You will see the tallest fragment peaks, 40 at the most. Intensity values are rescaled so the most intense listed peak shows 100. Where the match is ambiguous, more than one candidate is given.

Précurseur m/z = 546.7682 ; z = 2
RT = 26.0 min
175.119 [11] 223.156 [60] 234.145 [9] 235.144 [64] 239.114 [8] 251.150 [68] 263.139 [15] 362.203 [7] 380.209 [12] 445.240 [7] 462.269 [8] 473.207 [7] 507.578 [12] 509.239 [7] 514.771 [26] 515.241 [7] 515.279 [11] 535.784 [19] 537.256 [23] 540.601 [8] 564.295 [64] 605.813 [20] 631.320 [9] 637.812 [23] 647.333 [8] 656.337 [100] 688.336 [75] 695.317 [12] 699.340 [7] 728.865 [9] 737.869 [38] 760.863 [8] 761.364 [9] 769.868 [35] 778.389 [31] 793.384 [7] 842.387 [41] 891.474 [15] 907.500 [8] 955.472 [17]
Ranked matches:
#1 HLFWM(ox)QSK 99%
PTMs: oxidation on M5
Chemical formula: C51H73N13O12S
Calculated monoisotopic mass: 1091.5222 Da
Precursor mass error: -0.4 ppm
Explained intensity: 35%
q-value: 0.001
Observed mass: 1091.522 Da
Residues whose order the peaks leave open: S7-K8
Assigned peaks:
175.119 [11] [unassigned] 223.156 [60] [a2] 234.145 [9] [y2] 235.144 [64] [unassigned] 239.114 [8] [unassigned] 251.150 [68] [b2] 263.139 [15] [unassigned] 362.203 [7] [y3] 380.209 [12] [b3-H2O] 445.240 [7] [y4-CH4SO] 462.269 [8] [unassigned] 473.207 [7] [unassigned] 507.578 [12] [unassigned] 509.239 [7] [y4] 514.771 [26] [precursor-CH4SO²⁺] 515.241 [7] [unassigned] 515.279 [11] [unassigned] 535.784 [19] [unassigned] 537.256 [23] [unassigned] 540.601 [8] [unassigned] 564.295 [64] [unassigned] 605.813 [20] [unassigned] 631.320 [9] [y5-CH4SO] 637.812 [23] [unassigned] 647.333 [8] [unassigned] 656.337 [100] [unassigned] 688.336 [75] [unassigned] 695.317 [12] [y5] 699.340 [7] [unassigned] 728.865 [9] [unassigned] 737.869 [38] [unassigned] 760.863 [8] [unassigned] 761.364 [9] [unassigned] 769.868 [35] [unassigned] 778.389 [31] [y6-CH4SO] 793.384 [7] [unassigned] 842.387 [41] [y6] 891.474 [15] [y7-CH4SO] 907.500 [8] [unassigned] 955.472 [17] [y7]

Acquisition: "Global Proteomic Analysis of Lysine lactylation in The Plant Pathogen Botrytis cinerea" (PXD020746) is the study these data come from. enzyme=trypsin. Instrument = Q Exactive HF; fragmentation = HCD.